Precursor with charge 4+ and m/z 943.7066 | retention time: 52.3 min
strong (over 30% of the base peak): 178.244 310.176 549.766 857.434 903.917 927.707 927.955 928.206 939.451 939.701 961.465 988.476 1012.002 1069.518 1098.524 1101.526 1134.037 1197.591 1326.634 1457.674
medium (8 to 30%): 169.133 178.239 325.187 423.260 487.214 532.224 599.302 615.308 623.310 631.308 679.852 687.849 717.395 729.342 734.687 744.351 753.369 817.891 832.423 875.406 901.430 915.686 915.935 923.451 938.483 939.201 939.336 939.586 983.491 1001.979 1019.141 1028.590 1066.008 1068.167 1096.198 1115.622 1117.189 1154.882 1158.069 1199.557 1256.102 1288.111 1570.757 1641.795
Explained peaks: 310.176 -> y2, 325.187 -> int. PVQ, 423.260 -> y3, 487.214 -> b5, 549.766 -> y8²⁺, 599.302 -> y9²⁺, 615.308 -> b6, 631.308 -> b11²⁺, 687.849 -> b12²⁺, 717.395 -> y5, 729.342 -> y11²⁺, 734.687 -> b20³⁺, 744.351 -> b7, 753.369 -> b13²⁺, 817.891 -> b14²⁺, 832.423 -> y6, 857.434 -> b8, 875.406 -> b15²⁺, 903.917 -> b16²⁺, 923.451 -> y23³⁺, 927.707 -> precursor-CH4SO⁴⁺, 927.955 -> precursor-CH4SO⁴⁺ 13C, 928.206 -> precursor-CH4SO⁴⁺ 13C2, 939.201 -> precursor-H2O⁴⁺, 939.451 -> precursor-NH3⁴⁺, 939.701 -> precursor-NH3⁴⁺ 13C, 961.465 -> y7, 983.491 -> y16²⁺, 1001.979 -> b18²⁺, 1012.002 -> y17²⁺, 1019.141 -> b27³⁺, 1066.008 -> b19²⁺, 1068.167 -> b28³⁺, 1069.518 -> y18²⁺, 1098.524 -> y8, 1101.526 -> b20²⁺, 1117.189 -> b29³⁺, 1134.037 -> y19²⁺, 1154.882 -> b30³⁺, 1158.069 -> b21²⁺, 1197.591 -> y9, 1199.557 -> y20²⁺, 1256.102 -> y21²⁺, 1288.111 -> b23²⁺, 1326.634 -> y10, 1457.674 -> y11, 1570.757 -> y12, 1641.795 -> y13
Possible sequences:
  LGSNDKEIM(+15.99)KELMEN(+0.98)GPVQALMEVHEDFFLYK 80%
  LGSNDKEIMKELM(+15.99)EN(+0.98)GPVQALMEVHEDFFLYK 15%
Protein's organism: Homo sapiens
Precursor neutral mass: 3770.797 Da

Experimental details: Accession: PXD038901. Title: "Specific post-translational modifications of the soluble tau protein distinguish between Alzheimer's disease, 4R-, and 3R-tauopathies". Derived from Homo sapiens. Experimental condition: material: post mortem brain cortex. The sample was digested using trypsin. Run on Orbitrap Fusion Lumos, fragmented with HCD.